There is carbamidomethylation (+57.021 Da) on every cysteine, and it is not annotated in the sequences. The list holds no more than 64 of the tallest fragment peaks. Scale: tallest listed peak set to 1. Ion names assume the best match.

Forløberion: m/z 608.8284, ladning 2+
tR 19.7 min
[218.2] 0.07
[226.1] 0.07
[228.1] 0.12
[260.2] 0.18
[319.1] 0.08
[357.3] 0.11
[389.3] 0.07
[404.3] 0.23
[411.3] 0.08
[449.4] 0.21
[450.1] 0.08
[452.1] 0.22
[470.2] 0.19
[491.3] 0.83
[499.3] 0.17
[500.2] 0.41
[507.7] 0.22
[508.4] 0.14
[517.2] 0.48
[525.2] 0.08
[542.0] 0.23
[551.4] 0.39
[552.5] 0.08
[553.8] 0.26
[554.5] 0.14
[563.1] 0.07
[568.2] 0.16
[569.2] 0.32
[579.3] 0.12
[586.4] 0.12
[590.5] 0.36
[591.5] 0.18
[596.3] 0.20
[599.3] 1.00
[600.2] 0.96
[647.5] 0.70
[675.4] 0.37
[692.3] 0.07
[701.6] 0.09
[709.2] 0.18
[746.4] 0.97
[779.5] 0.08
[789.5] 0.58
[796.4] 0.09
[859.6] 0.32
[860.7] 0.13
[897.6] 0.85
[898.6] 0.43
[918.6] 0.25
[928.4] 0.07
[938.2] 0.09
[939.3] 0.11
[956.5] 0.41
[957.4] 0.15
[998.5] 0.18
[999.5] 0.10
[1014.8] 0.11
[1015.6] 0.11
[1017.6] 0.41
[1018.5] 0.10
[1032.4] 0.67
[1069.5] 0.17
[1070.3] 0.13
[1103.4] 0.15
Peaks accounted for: y2 (260.2); y4 (404.3); b4-NH3 (411.3); y5 (491.3); y10²⁺ (517.2); b5-NH3 (525.2); y6-H2O (586.4); b6-NH3 (596.3); y7 (675.4); y8 (789.5); b8-NH3 (796.4); y9 (918.6); b10-H2O (939.3); y10-NH3 (1015.6); y10 (1032.4); y11 (1103.4)
Proposed peptide: IANENALSGSLK
Estimated probability: 0.99
Molecular formula: C51H89N15O19; Theoretical neutral mass: 1215.6459 Da; Bonds covered: 8 of 11; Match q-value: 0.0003; Protein: LemA family protein (ACWI_27790, A0A1F2PG20); Residues: 88-99; Taxon: Acetobacterium wieringae; Measured neutral mass: 1215.642 Da

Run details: Species listed for the study: Acetobacterium wieringae and Anaerotignum neopropionicum DSM 3847. Sample details: strain: Acetobacterium wieringae strain JM + Anaerotignum neopropionicum DSM 3847; material: cell pellet; treatment: carbon monoxide with 20 mM acetate; medium: basal medium with 1 mM formate, 0.1 g/L yeast extract, 20 mM acetate, CO/N2/CO2 (50:30:20) headspace; time: day 4; extract: SDS lysate, in-gel trypsin digest; fraction: gel slice 1. Protease: trypsin. MS instrument: LTQ Orbitrap | fragmentation: CID. Fragment masses are of low resolution, good to about 0.5 m/z.